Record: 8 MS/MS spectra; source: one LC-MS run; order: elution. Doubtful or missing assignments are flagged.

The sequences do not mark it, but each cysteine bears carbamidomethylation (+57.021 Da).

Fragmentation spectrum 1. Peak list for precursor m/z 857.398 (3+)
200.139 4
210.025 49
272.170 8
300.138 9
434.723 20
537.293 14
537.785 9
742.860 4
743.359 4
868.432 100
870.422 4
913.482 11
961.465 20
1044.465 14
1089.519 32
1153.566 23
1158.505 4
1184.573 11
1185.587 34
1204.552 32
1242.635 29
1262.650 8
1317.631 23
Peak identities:
mz,ion
868.432,y8+
434.723,y8++
1153.566,y11+
1044.465,b8+
1158.505,b9+
Proposed sequence: EQTWRDEVNEQGEVPVMEHAGK selected as M+2
Probability: 0.60
Competing matches: -

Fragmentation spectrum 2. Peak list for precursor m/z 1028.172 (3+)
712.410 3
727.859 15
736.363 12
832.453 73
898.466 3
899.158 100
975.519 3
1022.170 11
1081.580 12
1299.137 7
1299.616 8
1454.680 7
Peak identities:
mz,ion
712.410,y6+
898.466,y8+
727.859,y13++
1299.137,y24++
1454.680,b28++
1022.170,p-H2O+++
Proposed sequence: N[Deamidated]LSAVGDHSTFQVLGTPNCGKGEPNQVVR
Probability: 0.35
Competing matches: NLSAVGDHSTFQVLGTPNCGKGEPNQVVR selected as M+1, 0.15; NLSAVGDHSTFQ[Deamidated]VLGTPNCGKGEPNQVVR, 0.10
Either deamidation, or the instrument picked a heavier isotope.

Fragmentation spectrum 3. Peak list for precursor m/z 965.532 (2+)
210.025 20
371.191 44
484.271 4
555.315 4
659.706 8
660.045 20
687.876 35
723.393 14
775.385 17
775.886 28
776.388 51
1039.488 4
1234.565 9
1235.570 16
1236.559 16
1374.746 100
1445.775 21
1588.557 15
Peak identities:
mz,ion
1374.746,y14+
687.876,y14++
1445.775,y15+
723.393,y15++
371.191,b3+
484.271,b4+
555.315,b5+
Proposed sequence: LEQIAPGHDAVVVAGSLPR selected as M+1
Probability: 0.60
Competing matches: -

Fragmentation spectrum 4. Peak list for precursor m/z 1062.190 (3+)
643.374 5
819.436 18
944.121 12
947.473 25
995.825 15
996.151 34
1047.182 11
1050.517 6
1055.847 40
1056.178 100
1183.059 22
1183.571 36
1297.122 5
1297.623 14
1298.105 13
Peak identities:
mz,ion
643.374,y10++
947.473,y15++
1183.059,y19++
1297.122,y21++
995.825,y25+++
819.436,b8+
1055.847,p-H2O+++
1056.178,p-NH3+++
996.151,y25+++ isotope
1183.571,y19++ isotope
1297.623,y21++ isotope
Proposed sequence: TPGVHVIDCPVDYSENDRILNSELRER selected as M+1
Probability: 0.60
Competing matches: -

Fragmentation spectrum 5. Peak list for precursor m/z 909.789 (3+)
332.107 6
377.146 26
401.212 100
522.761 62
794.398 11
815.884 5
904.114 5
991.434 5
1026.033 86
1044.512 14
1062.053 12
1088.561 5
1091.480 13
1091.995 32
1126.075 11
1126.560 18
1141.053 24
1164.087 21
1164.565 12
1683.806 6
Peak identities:
mz,ion
401.212,y3+
1044.512,y9+
522.761,y9++
1026.033,y20++
1126.075,y22++
377.146,b3+
1126.560,b11+
Proposed sequence: DFNVEAPGKAPILGSADPAFRGDPER selected as M+1
Probability: 0.60
Competing matches: -

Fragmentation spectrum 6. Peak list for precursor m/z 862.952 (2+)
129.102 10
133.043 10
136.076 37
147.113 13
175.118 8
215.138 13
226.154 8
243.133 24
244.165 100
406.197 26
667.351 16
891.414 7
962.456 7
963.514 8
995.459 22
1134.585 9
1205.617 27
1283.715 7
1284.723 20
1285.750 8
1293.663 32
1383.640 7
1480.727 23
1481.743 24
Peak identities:
mz,ion
147.113,y1+
244.165,y2+
1134.585,y10+
1205.617,y11+
1481.743,y13+
243.133,b2+
406.197,b3+
1480.727,b13+
129.102,y1-H2O+
226.154,y2-H2O+
215.138,a2+
136.076,imm Y
Proposed sequence: ELYIASNAFKLDDPK selected as M+1
Probability: 0.90
Competing matches: -
Bond coverage: 6 of 14; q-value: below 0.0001; From protein: DUF1329 domain-containing protein (PP_0766, Q88PT2)

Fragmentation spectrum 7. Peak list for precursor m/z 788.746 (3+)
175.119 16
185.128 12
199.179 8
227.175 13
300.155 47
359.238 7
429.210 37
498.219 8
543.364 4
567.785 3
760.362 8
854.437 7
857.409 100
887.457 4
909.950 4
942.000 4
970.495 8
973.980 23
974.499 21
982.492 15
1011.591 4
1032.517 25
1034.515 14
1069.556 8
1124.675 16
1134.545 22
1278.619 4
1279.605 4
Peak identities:
mz,ion
175.119,y1+
359.238,y3+
543.364,y5+
887.457,y8+
1034.515,y9+
854.437,y15++
982.492,y17++
300.155,b3+
909.950,y16-NH3++
973.980,y17-NH3++
Proposed sequence: ADLVQQLDM[Oxidation]LGKFDNDALLAR selected as M+2
Probability: 0.90
Competing matches: -
Bond coverage: 8 of 20; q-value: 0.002; From protein: Acetyl-coenzyme A carboxylase carboxyl transferase subunit alpha (accA, Q88MG4)

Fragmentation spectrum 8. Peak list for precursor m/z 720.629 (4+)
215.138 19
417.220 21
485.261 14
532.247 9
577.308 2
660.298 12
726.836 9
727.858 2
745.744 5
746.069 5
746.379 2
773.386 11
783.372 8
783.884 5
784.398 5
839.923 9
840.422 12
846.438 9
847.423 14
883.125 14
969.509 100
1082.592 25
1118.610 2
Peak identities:
mz,ion
417.220,y4+
532.247,y5+
660.298,y6+
773.386,y7+
969.509,y9+
485.261,y9++
1082.592,y10+
215.138,b2+
Proposed sequence: TLQWDPQHAGALIDHLLPVLQDGGQR selected as M+1
Probability: 0.90
Competing matches: -
Bond coverage: 7 of 25; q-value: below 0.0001; From protein: Class 3 aminotransferase (PP_4154, Q88FE3)

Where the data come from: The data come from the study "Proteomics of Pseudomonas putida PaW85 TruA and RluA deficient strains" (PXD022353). Sample: Pseudomonas putida KT2440. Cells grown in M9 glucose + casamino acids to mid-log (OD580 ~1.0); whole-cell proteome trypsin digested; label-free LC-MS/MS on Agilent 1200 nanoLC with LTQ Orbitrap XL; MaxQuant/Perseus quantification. Recorded for this sample: strain: PaW85 (KT2440 isogenic); material: whole cells; genotype: rluA deletion; medium: M9 glucose + casamino acids; time: mid-log phase. The protease used was trypsin. Instrument: LTQ Orbitrap XL.